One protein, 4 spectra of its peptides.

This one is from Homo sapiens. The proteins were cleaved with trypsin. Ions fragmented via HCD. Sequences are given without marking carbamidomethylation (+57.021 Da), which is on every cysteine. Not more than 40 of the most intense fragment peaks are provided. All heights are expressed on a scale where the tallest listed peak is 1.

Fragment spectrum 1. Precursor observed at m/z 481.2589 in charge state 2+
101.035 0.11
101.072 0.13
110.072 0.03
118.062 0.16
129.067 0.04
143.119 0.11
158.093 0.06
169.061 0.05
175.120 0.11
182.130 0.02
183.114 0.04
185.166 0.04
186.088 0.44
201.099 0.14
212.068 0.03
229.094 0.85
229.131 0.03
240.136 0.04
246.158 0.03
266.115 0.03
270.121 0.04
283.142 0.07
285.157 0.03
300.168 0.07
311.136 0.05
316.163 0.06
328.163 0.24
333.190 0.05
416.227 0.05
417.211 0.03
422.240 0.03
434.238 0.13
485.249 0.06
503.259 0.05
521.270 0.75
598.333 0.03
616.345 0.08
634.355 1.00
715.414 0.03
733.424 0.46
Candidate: [+43.0058]-GQVLSTSAR [confident, 99%]
Fragment assignments: 101.04: b1 | 101.07: imm Q | 158.09: y1-NH3 | 175.12: y1 | 201.10: a2 | 212.07: b2-NH3 | 229.09: b2 | 229.13: y2-NH3 | 246.16: y2 | 300.17: a3 | 311.14: b3-NH3 | 316.16: y3-NH3 | 328.16: b3 | 333.19: y3 | 416.23: y4-H2O | 417.21: y4-NH3 | 422.24: y8-H2O²⁺ | 434.24: y4 | 503.26: y5-H2O | 521.27: y5 | 616.35: y6-H2O | 634.36: y6 | 715.41: y7-H2O | 733.42: y7

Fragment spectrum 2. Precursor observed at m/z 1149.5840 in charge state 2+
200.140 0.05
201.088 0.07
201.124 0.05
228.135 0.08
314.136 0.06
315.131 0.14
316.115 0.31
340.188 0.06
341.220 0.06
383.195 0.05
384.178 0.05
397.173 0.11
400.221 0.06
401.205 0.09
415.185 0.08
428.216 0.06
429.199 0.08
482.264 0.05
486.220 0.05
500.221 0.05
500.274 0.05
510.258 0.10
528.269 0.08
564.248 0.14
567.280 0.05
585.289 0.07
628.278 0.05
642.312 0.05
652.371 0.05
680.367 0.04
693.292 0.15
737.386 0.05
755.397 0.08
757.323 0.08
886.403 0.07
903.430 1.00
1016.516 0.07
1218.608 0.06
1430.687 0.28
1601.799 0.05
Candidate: AEN[+0.9840]IVGLGLPDTTIPIECQEK [confident, 99%]
Fragment assignments: 201.09: b2 | 228.14: int(GLG) | 314.14: int(PDT) | 316.12: b3 | 340.19: int(PIE) | 341.22: int(GLGL) | 383.20: int(GLPD) | 401.21: a4 | 415.19: int(PDTT) | 429.20: b4 | 500.22: int(PIEC) | 500.27: a5 | 510.26: b5-H2O | 528.27: b5 | 564.25: y4 | 567.28: b6-H2O | 585.29: b6 | 628.28: int(PIECQ) | 680.37: b7-H2O | 693.29: y5 | 737.39: b8-H2O | 755.40: b8 | 757.32: int(PIECQE) | 886.40: y7-NH3 | 903.43: y7 | 1016.52: y8 | 1218.61: y10 | 1430.69: y12

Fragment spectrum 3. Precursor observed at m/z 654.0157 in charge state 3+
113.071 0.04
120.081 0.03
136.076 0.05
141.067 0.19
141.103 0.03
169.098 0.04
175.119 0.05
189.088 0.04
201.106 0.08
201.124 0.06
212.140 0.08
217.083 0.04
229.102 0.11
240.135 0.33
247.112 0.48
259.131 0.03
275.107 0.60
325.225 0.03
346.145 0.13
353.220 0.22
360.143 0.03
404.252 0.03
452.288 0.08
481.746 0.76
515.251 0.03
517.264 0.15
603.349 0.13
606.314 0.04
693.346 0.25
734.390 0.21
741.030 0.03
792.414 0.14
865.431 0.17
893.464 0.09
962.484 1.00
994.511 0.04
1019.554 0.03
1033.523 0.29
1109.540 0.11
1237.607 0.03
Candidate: [+43.0058]-PVIVTGLQDTTVSSDSVAK [confident, 99%]
Fragment assignments: 113.07: a1 | 141.07: b1 | 201.12: y2-NH3 | 212.14: a2 | 240.14: b2 | 325.23: a3 | 353.22: b3 | 404.25: y4 | 452.29: b4 | 606.31: y6 | 693.35: y7 | 792.41: y8 | 893.46: y9 | 994.51: y10 | 1109.54: y11 | 1237.61: y12

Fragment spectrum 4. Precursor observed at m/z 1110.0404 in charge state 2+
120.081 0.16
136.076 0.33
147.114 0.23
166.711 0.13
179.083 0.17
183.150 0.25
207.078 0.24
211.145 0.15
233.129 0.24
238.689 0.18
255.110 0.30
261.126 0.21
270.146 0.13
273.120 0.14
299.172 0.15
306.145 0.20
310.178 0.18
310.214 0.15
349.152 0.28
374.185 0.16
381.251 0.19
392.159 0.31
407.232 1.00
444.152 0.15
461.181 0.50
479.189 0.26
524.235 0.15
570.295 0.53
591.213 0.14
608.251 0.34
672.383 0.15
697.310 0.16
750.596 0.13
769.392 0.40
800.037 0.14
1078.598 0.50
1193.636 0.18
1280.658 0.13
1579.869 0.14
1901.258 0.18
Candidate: [+43.0058]-YGQSFALESDPIVAQYPYK [confident, 99%]
Fragment assignments: 120.08: imm F | 136.08: imm Y | 147.11: y1 | 179.08: a1 | 183.15: int(PI-CO) | 207.08: b1 | 211.15: int(PI) | 233.13: int(YP-CO) | 255.11: int(GQS-H2O) | 261.13: int(YP) | 273.12: int(GQS) | 299.17: int(VAQ) | 306.15: int(SFA) | 310.18: y2 | 310.21: int(PIV) | 381.25: int(PIVA) | 392.16: b3 | 407.23: y3 | 461.18: b4-H2O | 479.19: b4 | 570.30: y4 | 608.25: b5-H2O | 769.39: y6 | 1078.60: y9 | 1193.64: y10 | 1280.66: y11

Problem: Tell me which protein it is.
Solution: Titin (TTN, Q8WZ42).